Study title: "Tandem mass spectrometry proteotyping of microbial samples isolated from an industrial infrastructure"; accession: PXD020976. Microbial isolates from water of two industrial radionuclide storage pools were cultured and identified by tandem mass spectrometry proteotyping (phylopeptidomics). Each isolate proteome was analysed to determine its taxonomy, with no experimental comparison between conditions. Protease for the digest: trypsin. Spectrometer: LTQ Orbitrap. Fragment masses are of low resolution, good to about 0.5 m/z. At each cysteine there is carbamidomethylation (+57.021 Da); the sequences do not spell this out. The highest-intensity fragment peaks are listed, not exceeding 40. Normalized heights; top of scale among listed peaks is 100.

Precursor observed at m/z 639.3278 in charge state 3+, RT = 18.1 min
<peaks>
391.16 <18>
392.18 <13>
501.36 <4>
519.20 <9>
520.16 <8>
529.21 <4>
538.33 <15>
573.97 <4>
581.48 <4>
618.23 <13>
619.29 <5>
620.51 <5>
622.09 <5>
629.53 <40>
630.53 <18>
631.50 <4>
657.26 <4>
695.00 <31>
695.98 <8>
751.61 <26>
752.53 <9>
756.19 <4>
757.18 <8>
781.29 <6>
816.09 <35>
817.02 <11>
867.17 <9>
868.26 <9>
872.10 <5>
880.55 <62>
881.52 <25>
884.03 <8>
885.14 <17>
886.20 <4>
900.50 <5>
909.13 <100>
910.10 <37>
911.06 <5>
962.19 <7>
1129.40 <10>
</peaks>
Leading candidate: VGEEIEIVGIAM(ox)DGDKPK
Posterior probability: 90%
Could also be: none found
PTMs: oxidation on M12; Molecular formula: C82H138N20O30S; Theoretical neutral mass: 1914.9608 Da; Error: +0.4 ppm; Bond coverage: 8 of 17; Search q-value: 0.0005; Source protein: Elongation factor Tu (tuf, A0A2N4TKI1); Location: 241-258
Fragment matches:
<peaks>
391.16 <18> unassigned
392.18 <13> unassigned
501.36 <4> y_14^3
519.20 <9> unassigned
520.16 <8> unassigned
529.21 <4> unassigned
538.33 <15> unassigned
573.97 <4> y_11^2
581.48 <4> unassigned
618.23 <13> unassigned
619.29 <5> unassigned
620.51 <5> unassigned
622.09 <5> unassigned
629.53 <40> b_12^2
630.53 <18> unassigned
631.50 <4> unassigned
657.26 <4> b_6
695.00 <31> y_13^2
695.98 <8> unassigned
751.61 <26> y_14^2
752.53 <9> unassigned
756.19 <4> unassigned
757.18 <8> unassigned
781.29 <6> unassigned
816.09 <35> y_15^2
817.02 <11> unassigned
867.17 <9> unassigned
868.26 <9> unassigned
872.10 <5> unassigned
880.55 <62> y_16^2
881.52 <25> unassigned
884.03 <8> unassigned
885.14 <17> unassigned
886.20 <4> unassigned
900.50 <5> unassigned
909.13 <100> y_17^2
910.10 <37> unassigned
911.06 <5> unassigned
962.19 <7> unassigned
1129.40 <10> unassigned
</peaks>